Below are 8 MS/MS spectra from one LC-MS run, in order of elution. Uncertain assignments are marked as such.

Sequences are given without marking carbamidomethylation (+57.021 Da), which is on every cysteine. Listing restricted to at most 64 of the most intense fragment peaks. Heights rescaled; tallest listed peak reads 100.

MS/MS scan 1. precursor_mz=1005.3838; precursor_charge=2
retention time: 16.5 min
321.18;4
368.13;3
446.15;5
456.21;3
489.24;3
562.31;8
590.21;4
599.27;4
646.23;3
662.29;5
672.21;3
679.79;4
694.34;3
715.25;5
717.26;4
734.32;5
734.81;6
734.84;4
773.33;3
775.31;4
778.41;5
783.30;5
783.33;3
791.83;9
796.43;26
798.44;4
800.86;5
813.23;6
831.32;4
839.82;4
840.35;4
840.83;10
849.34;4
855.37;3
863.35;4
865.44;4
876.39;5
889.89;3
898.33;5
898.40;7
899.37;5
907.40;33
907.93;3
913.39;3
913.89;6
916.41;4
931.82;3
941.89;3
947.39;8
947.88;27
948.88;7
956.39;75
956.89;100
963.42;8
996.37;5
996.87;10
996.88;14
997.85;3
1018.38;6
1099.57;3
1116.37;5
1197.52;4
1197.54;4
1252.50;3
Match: DVDDGSGS(ph)PHS(ph)PHQLSSK (98%)
Formula: C75H118N24O37P2
Monoisotopic mass: 2008.7565 Da
Cleavages seen: 8 of 17
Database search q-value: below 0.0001
Protein: Serine/threonine-protein kinase WNK1 (WNK1, Q9H4A3)
Order not fixed by the main ion series: D1-V2, G5-G7, P9-H10, P12-H13, Q14-L15, S16-K18
Peak assignments:
mz,ion
321.18,y(3)
562.31,y(5)
599.27,y(10)++
646.23,b(7)
662.29,y(12)-H3PO4++
715.25,b(8)-H3PO4
734.32,y(14)-H3PO4++
734.81,y(14)-H3PO4++ 13C
778.41,y(7)-H2O
783.30,y(14)++
791.83,y(15)-H3PO4++
796.43,y(7)
813.23,b(8)
839.82,b(16)-H3PO4++
849.34,y(16)-H3PO4++
865.44,y(8)-H3PO4
898.33,y(16)++
956.39,p-H3PO4++
956.89,p-H3PO4++ 13C
963.42,y(8)
996.37,p-H2O++
996.87,p-NH3++
1099.57,y(10)-H3PO4
1197.54,y(10)

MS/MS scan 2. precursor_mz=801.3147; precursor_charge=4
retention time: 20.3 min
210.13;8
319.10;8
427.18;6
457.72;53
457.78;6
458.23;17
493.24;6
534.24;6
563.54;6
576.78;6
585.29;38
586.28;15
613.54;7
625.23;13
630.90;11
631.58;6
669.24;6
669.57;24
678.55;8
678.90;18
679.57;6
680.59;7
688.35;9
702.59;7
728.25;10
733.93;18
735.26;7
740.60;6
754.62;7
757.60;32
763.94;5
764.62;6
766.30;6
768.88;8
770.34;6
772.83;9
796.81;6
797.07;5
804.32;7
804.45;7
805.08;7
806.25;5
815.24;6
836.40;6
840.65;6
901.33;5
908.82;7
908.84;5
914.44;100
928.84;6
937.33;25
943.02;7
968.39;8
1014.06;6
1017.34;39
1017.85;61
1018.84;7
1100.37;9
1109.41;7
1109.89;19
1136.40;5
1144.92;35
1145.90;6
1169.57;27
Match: M(ox)DKHEPHQDS(ph)GEEAEGCPSAPEETPVDK (60%)
Peak assignments:
mz,ion
427.18,internal-APEE
457.72,y(8)++
493.24,y(9)++
576.78,y(11)-NH3++
585.29,y(11)++
625.23,b(16)+++
688.35,y(6)
735.26,b(12)-H2O++
796.81,p-H2O++++
797.07,p-NH3++++
908.82,b(15)++
914.44,y(8)
937.33,b(16)++
1017.34,b(17)++
1017.85,b(17)++ 13C
1100.37,b(19)-H2O++
1109.41,b(19)++
1136.40,b(20)-NH3++
1144.92,b(20)++
1169.57,y(11)

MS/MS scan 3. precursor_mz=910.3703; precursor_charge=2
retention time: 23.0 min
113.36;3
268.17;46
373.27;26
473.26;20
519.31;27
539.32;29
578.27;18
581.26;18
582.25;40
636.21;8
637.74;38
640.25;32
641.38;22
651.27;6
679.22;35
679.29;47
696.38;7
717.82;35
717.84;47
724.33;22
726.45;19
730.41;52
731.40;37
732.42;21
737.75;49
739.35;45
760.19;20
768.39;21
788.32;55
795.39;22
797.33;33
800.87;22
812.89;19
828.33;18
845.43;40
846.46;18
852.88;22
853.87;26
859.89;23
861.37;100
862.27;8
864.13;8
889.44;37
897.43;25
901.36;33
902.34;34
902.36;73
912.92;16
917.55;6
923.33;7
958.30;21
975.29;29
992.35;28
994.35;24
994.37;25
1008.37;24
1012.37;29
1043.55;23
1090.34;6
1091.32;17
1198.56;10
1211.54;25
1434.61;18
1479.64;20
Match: KCS(ph)PGS(ph)PTDPNATLSK (90%)
Formula: C68H116N20O32P2S
Monoisotopic mass: 1818.7260 Da
Cleavages seen: 4 of 15
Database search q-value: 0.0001
Protein: Forkhead box protein J2 (FOXJ2, Q9P0K8)
Order not fixed by the main ion series: K1-S6, P7-T8, P10-N11, A12-K16
Peak assignments:
mz,ion
519.31,y(5)
637.74,b(12)-H3PO4++
679.22,b(6)-H3PO4
730.41,y(7)
760.19,b(6)-NH3
788.32,b(15)-H3PO4++
797.33,y(15)-H3PO4++
828.33,b(15)-H2O++
845.43,y(8)
861.37,p-H3PO4++
901.36,p-H2O++
975.29,b(8)
992.35,b(9)-H3PO4
1043.55,y(10)
1090.34,b(9)

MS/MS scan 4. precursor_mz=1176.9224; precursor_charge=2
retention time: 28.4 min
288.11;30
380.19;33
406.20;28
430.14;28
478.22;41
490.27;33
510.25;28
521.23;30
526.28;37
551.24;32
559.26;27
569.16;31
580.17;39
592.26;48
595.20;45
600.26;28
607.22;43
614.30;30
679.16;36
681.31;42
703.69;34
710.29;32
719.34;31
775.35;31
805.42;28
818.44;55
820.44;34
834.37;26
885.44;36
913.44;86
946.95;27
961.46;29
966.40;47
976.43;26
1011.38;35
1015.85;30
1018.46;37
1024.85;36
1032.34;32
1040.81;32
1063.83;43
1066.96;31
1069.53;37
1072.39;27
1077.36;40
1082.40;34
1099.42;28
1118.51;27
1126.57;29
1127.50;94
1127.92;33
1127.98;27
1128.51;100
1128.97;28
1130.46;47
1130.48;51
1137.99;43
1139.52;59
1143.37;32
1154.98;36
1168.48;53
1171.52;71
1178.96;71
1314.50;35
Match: ILEGDNGMDS(ph)DM(ox)EEEADDGSK (40%); ILEGDNGM(ox)DS(ph)DMEEEADDGSK (20%)
Peak assignments for the leading candidate:
mz,ion
406.20,y(4)
510.25,b(5)-H2O
521.23,y(5)
592.26,y(6)
681.31,b(7)-H2O
1063.83,y(19)++
1127.92,p-H3PO4++

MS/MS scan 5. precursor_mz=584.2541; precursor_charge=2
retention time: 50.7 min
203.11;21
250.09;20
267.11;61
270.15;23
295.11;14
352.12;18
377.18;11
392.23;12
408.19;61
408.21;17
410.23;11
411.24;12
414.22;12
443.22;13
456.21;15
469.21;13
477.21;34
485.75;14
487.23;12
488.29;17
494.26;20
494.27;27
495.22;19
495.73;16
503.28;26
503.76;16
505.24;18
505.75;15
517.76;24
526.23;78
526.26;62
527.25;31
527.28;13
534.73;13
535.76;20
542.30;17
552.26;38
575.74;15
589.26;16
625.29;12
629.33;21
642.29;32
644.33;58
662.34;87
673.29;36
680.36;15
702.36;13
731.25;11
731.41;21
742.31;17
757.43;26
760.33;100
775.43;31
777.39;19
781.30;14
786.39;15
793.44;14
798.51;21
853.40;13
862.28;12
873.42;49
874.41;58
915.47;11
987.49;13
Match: M(ox)FLSFPTT(ph)K (55%); M(ox)FLSFPT(ph)TK (40%)
Peak assignments for the leading candidate:
mz,ion
267.11,a(2)
295.11,b(2)
408.19,b(3)
477.21,b(4)-H2O
495.22,b(4)
526.23,y(4)
552.26,p-CH4SO++
575.74,p-NH3++
642.29,b(5)
662.34,y(6)-H3PO4
673.29,y(5)
742.31,y(6)-H2O
760.33,y(6)
775.43,y(7)-H3PO4
873.42,y(7)

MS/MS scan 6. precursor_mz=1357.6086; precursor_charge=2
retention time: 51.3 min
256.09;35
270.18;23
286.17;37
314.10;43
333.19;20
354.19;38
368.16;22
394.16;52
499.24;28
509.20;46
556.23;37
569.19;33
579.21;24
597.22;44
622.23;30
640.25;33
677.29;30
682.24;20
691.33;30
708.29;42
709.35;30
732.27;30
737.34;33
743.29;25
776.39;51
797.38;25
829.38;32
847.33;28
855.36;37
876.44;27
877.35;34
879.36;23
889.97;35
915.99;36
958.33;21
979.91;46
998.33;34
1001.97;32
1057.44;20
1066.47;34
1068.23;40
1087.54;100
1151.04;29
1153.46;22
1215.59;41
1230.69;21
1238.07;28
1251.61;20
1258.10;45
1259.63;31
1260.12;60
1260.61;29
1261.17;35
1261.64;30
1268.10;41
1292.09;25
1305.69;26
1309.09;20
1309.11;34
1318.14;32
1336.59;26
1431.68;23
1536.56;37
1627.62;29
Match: RQS(ph)STPS(ph)APELGQQPDVNISEWK (60%); RQSST(ph)PS(ph)APELGQQPDVNISEWK (10%); RQSS(ph)TPS(ph)APELGQQPDVNISEWK (5%); RQS(ph)ST(ph)PSAPELGQQPDVNISEWK (5%)
Protein: Phosphorylase b kinase regulatory subunit beta (PHKB, Q93100)
Peak assignments for the leading candidate:
mz,ion
333.19,y(2)
354.19,b(3)-H3PO4
622.23,b(5)-H2O
640.25,b(5)
776.39,y(6)
877.35,b(8)-H3PO4
1087.54,y(9)
1215.59,y(10)

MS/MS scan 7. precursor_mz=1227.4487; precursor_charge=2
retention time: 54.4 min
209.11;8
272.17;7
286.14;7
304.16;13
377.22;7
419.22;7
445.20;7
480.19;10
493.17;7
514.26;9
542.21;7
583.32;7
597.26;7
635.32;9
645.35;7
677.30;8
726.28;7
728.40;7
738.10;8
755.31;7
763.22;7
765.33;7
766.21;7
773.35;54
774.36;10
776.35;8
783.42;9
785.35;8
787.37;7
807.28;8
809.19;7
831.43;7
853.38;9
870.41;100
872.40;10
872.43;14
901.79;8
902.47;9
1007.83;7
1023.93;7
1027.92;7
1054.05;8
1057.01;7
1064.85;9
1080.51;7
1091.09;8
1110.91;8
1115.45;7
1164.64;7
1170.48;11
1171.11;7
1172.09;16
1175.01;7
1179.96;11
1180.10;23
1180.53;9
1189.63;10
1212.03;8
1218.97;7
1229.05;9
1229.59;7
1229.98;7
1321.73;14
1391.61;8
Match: YAGLDDT(ph)DS(ph)EDELPPGWEER (50%); Y(ph)AGLDDTDS(ph)EDELPPGWEER (5%)
Peak assignments for the leading candidate:
mz,ion
286.14,internal-GLD
304.16,y(2)
773.35,y(6)
853.38,y(7)-NH3
870.41,y(7)

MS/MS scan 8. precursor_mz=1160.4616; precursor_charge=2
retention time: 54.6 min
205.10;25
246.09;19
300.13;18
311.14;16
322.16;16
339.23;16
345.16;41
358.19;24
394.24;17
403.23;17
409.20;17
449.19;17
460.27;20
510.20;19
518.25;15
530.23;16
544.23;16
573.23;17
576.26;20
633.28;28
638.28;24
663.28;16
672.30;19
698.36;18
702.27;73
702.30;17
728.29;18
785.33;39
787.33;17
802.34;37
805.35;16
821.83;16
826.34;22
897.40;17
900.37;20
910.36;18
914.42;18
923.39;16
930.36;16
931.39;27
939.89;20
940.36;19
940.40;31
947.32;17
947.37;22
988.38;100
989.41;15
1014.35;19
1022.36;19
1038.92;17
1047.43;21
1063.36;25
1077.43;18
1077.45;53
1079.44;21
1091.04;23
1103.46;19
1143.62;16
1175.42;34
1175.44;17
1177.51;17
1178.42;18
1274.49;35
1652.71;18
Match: MNVPETMNEVLDM(ox)S(ph)DDEVR (99%)
Formula: C89H147N24O40PS3
Monoisotopic mass: 2318.9106 Da
Cleavages seen: 10 of 18
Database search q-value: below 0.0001
Protein: Ankyrin-3 (ANK3, Q12955)
Order not fixed by the main ion series: M1-N2, P4-T6, M7-N8, L11-D12, M13-S14, E17-R19
Peak assignments:
mz,ion
246.09,b(2)
345.16,b(3)
403.23,y(3)
518.25,y(4)
573.23,internal-PETMN
633.28,y(5)
672.30,b(6)
702.27,y(11)++
702.30,y(6)-H3PO4
785.33,b(7)-H2O
826.34,y(14)-H3PO4++
900.37,b(8)-NH3
947.32,y(7)
988.38,y(16)++
1077.45,y(9)-H3PO4
1175.42,y(9)
1274.49,y(10)

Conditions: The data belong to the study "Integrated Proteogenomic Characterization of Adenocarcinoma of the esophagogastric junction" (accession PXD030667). The sample analysed here came from Homo sapiens. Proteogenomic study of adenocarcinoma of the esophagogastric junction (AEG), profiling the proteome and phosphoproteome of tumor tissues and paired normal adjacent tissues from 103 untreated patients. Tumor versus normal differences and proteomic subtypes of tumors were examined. The peptides result from digestion with trypsin. Measured on autoflex.